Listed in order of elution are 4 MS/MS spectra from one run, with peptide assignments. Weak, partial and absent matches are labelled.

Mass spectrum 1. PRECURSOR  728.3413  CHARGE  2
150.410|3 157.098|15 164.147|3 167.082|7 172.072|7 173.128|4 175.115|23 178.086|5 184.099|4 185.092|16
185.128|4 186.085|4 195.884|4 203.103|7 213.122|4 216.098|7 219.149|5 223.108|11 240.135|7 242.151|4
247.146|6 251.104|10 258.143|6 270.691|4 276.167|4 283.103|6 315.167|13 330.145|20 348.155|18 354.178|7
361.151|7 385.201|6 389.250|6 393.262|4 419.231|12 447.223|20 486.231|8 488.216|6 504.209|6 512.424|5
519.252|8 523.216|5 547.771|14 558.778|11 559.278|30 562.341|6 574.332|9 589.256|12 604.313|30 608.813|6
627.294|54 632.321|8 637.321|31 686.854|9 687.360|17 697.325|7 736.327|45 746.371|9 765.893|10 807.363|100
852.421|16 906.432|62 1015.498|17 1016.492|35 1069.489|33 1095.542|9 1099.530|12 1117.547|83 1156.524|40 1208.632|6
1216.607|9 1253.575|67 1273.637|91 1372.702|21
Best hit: TTPSYVAFTD(-h2o)SER [0.50] or TTPSYVAFTDS(-h2o)ER [0.20] or TTPSYVAFTDSE(-h2o)R [0.15]
Fragment ions under the best match: 488.216 -> y4+; 589.256 -> y5+; 736.327 -> y6+; 807.363 -> y7+; 906.432 -> y8+; 1069.489 -> y9+; 1156.524 -> y10+; 1253.575 -> y11+; 627.294 -> y11++; 203.103 -> b2+; 185.092 -> b2-H2O+; 330.145 -> PSY-H2O internal; 348.155 -> PSY internal; 419.231 -> VAFT internal; 447.223 -> PSYV internal

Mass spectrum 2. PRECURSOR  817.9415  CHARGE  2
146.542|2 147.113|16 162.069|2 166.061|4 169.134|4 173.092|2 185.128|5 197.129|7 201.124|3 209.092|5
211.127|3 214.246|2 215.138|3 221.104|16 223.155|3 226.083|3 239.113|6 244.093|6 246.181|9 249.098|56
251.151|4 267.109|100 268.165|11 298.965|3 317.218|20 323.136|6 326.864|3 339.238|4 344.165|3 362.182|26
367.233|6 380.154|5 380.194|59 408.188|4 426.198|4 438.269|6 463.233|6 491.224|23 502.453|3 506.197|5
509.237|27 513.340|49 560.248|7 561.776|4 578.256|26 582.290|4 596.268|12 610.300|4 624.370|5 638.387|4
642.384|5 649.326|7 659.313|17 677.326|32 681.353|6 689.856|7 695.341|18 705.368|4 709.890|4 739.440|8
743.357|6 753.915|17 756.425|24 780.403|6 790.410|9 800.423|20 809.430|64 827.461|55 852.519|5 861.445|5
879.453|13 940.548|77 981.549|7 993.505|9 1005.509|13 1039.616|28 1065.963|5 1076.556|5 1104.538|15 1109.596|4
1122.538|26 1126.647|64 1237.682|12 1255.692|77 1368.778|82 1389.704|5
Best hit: EHLESVLANEPVAVK [0.99]
Modified residues: none
Elemental formula: C72H119N19O24
Theoretical neutral mass: 1633.8675 Da
Mass error: +0.6 ppm
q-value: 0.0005
Source protein: Probable alpha,alpha-trehalose-phosphate synthase [UDP-forming] 7 (TPS7, Q9LMI0)
Peptide ends: one end was not made by the enzyme
Fragment ions: 147.113 -> y1+; 246.181 -> y2+; 317.218 -> y3+; 513.340 -> y5+; 642.384 -> y6+; 756.425 -> y7+; 827.461 -> y8+; 940.548 -> y9+; 1039.616 -> y10+; 1126.647 -> y11+; 1255.692 -> y12+; 1368.778 -> y13+; 267.109 -> b2+; 380.194 -> b3+; 509.237 -> b4+; 596.268 -> b5+; 695.341 -> b6+; 879.453 -> b8+; 993.505 -> b9+; 1122.538 -> b10+; 561.776 -> b10++; 610.300 -> b11++; 1389.704 -> b13+; 624.370 -> y6-H2O+; 1237.682 -> y12-H2O+; 249.098 -> b2-H2O+; 362.182 -> b3-H2O+; 491.224 -> b4-H2O+; 578.256 -> b5-H2O+; 677.326 -> b6-H2O+; 790.410 -> b7-H2O+; 861.445 -> b8-H2O+; 1104.538 -> b10-H2O+; 239.113 -> a2+; 809.430 -> prec-NH3++; 169.134 -> PV-CO internal; 185.128 -> LA internal; 197.129 -> PV internal; 223.155 -> HL-CO internal; 226.083 -> NE-H2O internal; 244.093 -> NE internal; 251.151 -> HL internal; 268.165 -> PVA internal; 367.233 -> PVAV internal

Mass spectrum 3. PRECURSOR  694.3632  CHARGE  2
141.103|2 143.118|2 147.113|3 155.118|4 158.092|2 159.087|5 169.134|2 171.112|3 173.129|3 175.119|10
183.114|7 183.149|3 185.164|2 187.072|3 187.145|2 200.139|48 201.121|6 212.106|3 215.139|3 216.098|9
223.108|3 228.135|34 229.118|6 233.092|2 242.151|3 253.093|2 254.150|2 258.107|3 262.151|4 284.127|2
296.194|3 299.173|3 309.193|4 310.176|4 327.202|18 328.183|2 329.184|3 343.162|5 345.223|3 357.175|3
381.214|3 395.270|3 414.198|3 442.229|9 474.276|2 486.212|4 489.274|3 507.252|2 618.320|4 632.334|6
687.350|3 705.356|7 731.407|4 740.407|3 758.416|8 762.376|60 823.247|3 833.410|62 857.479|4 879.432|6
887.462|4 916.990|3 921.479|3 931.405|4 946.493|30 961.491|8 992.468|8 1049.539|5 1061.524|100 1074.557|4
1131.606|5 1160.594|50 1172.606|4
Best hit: NLVDLAGSENISR [0.99]
Modified residues: none
Elemental formula: C57H98N18O22
Theoretical neutral mass: 1386.7103 Da
Mass error: +1.1 ppm
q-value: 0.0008
Peptide ends: one end was not made by the enzyme
Fragment ions: 175.119 -> y1+; 262.151 -> y2+; 489.274 -> y4+; 618.320 -> y5+; 705.356 -> y6+; 762.376 -> y7+; 833.410 -> y8+; 946.493 -> y9+; 1061.524 -> y10+; 1160.594 -> y11+; 228.135 -> b2+; 327.202 -> b3+; 442.229 -> b4+; 158.092 -> y1-NH3+; 687.350 -> y6-H2O+; 309.193 -> b3-H2O+; 310.176 -> b3-NH3+; 200.139 -> a2+; 216.098 -> AGS internal; 229.118 -> DL internal; 242.151 -> LAG internal; 329.184 -> LAGS internal; 357.175 -> ENI internal

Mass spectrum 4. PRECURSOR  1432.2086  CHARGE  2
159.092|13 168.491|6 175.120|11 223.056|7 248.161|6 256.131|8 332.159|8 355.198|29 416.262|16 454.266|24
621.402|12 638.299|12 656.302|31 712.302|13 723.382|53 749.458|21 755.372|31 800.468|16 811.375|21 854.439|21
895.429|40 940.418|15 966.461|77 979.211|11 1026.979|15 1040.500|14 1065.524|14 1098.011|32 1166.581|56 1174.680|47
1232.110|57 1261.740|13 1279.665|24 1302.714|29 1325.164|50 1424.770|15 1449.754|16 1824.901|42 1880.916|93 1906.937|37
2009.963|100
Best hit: APNGDAWVEANGQQYSPSQIGAFILTK as its M+1 isotope [0.75] or APNGDAWVEAN(deam)GQQYSPSQIGAFILTK [0.10]
Fragment ions under the best match: 248.161 -> y2+; 621.402 -> y5+; 749.458 -> y7+; 1174.680 -> y11+; 1261.740 -> y12+; 1424.770 -> y13+; 712.302 -> b7+; 811.375 -> b8+; 940.418 -> b9+; 159.092 -> Imm-W

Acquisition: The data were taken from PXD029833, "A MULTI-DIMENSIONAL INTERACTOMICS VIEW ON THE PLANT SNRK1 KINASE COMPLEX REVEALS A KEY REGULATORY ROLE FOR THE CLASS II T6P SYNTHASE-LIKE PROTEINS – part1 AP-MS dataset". Source species: Arabidopsis thaliana. The protein sample was treated with trypsin for digestion.